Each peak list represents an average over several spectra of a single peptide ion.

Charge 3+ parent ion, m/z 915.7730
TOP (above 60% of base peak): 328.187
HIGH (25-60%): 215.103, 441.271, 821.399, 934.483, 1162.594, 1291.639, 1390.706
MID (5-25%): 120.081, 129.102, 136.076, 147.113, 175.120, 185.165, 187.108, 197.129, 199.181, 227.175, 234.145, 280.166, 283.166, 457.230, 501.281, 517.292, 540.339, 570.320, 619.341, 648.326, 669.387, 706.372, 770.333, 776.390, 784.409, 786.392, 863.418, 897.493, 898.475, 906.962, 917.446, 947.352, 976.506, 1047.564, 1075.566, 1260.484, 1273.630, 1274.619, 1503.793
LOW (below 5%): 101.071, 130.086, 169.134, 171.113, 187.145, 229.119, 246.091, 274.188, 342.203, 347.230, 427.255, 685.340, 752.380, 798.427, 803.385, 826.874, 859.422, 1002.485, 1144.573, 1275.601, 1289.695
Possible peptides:
1. AM(ox)SEHDM(ox)LPSEPVTIVLSQMGWVR [highly likely]
Theoretical neutral mass: 2744.2972 Da
Bond coverage: 11 of 23
Protein match: DNA topoisomerase 4 subunit A (parC, P0AFI2)
Protein positions: 488-511
Protein's organism: Escherichia coli
Stretches of unproven order: A1-L8, P9-E11, P12-V13, T14-I15, G21-W22
Matched peaks:
m/z 101.071: immonium Q
m/z 175.120: y_1
m/z 274.188: y_2
m/z 517.292: y_4
m/z 648.326: y_5
m/z 770.333: b_14-18^2
m/z 776.390: y_6
m/z 826.874: b_15-18^2
m/z 863.418: y_7
m/z 947.352: b_8
m/z 976.506: y_8
m/z 1075.566: y_9
m/z 1260.484: b_11
m/z 1289.695: y_11

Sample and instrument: Taxonomy: Escherichia coli. Fragmentation: HCD.